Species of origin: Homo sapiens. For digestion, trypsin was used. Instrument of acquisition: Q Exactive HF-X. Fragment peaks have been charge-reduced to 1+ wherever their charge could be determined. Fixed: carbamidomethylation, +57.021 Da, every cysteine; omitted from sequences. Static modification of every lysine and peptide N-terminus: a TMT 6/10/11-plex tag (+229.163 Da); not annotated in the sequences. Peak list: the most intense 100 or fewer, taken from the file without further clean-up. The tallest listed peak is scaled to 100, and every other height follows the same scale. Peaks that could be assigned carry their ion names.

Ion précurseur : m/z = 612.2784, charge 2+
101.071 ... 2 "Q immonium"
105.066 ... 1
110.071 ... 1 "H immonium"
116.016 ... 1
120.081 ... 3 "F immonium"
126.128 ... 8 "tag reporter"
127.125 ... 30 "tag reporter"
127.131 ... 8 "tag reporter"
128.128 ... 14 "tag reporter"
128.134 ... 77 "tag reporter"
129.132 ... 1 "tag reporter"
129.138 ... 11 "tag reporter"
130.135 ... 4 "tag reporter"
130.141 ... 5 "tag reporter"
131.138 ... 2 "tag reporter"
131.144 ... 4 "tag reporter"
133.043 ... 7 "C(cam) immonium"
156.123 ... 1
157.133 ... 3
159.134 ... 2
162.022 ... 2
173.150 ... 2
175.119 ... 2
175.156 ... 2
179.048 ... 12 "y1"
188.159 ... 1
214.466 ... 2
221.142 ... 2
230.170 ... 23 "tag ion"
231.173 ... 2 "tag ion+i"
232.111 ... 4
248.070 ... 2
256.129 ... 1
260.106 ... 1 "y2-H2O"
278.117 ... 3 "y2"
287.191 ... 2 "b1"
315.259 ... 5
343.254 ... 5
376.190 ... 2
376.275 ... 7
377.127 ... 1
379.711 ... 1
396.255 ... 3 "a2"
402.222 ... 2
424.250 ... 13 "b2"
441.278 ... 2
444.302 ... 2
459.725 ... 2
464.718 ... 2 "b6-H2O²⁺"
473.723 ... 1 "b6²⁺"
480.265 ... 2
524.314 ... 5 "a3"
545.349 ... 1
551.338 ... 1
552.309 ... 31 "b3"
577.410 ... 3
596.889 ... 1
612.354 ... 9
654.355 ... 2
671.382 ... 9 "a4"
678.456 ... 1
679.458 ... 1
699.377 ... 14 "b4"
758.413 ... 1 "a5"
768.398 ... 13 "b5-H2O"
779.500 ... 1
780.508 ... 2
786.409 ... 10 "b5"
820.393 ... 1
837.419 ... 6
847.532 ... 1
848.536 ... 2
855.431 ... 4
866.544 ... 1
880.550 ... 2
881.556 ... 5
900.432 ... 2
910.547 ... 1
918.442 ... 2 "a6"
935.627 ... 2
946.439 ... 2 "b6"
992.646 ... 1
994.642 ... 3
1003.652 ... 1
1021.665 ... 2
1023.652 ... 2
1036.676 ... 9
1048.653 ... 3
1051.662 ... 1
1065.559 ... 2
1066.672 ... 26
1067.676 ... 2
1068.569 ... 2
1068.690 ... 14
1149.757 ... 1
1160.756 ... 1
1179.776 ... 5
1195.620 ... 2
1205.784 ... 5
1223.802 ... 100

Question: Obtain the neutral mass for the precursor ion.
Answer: Neutral mass: 1222.542 Da; formula: (m/z − 1.00728) × 2.

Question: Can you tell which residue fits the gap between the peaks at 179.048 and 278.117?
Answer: Difference 99.069, in line with valine (V) (residue mass 99.068).

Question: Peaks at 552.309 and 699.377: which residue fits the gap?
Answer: The residue matching the gap of 147.068 is phenylalanine (F), residue mass 147.068.

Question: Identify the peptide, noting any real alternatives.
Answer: GHQFSCVC (confidence 0.99)

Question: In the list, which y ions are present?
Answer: y1 and y2.

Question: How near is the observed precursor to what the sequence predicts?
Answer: Error in ppm: -0.3 (calculated m/z 612.2786).